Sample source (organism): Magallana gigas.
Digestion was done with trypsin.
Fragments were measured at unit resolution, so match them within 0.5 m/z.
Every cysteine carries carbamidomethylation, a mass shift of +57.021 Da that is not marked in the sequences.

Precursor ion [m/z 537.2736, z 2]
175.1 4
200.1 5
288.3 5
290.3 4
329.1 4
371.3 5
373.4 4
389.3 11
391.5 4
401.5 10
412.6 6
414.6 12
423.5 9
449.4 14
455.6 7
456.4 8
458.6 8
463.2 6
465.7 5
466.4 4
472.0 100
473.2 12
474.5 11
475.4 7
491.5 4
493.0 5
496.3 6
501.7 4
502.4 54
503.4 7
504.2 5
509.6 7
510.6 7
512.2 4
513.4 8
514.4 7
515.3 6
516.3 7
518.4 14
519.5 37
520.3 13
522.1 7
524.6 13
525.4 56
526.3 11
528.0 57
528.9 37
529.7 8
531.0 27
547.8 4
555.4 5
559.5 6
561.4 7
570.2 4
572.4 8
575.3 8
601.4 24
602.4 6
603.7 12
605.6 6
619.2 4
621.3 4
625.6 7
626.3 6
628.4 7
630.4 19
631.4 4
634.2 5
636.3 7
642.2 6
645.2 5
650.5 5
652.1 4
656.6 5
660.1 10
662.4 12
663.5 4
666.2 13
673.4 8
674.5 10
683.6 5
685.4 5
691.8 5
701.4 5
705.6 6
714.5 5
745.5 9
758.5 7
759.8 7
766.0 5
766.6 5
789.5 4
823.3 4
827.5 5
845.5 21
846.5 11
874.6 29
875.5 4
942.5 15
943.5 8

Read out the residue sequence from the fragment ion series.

The precursor m/z of 537.2736 at charge 2+ translates to a neutral mass of 1072.533 Da.

y ions read from the C-terminal end; the starting point is water plus a proton (19.018):
y1 175.1: +156.1 = R
y3 401.5: +226.4 = tentatively E + P, or L/I + L/I, order unknown
y4 516.3: +114.8 = D
y5 630.4: +114.1 = N
y7 845.5: +215.1 = tentatively K/Q + S, or N + T, order unknown
y8 942.5: +97.0 = P
Difference between MH+ and the last y ion: 131.0 = M

What the steps support is MP{215.1}ND{226.4}R; they leave the rest open.

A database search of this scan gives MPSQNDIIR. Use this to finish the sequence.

215.1: SQ, 215.091 by calculation
226.4: II, 226.168 by calculation
The whole peptide comes to 1072.534 Da, against 1072.533 measured.

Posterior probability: 0.99
Marked peaks:
* 175.1 = y1
* 401.5 = y3
* 516.3 = y4
* 630.4 = y5
* 845.5 = y7
* 423.5 = y7(2+)
* 942.5 = y8
* 472.0 = y8(2+)
* 673.4 = b6
* 827.5 = y7-H2O
* 528.0 = precursor-H2O(2+)
* 631.4 = y5 isotope
* 846.5 = y7 isotope
* 943.5 = y8 isotope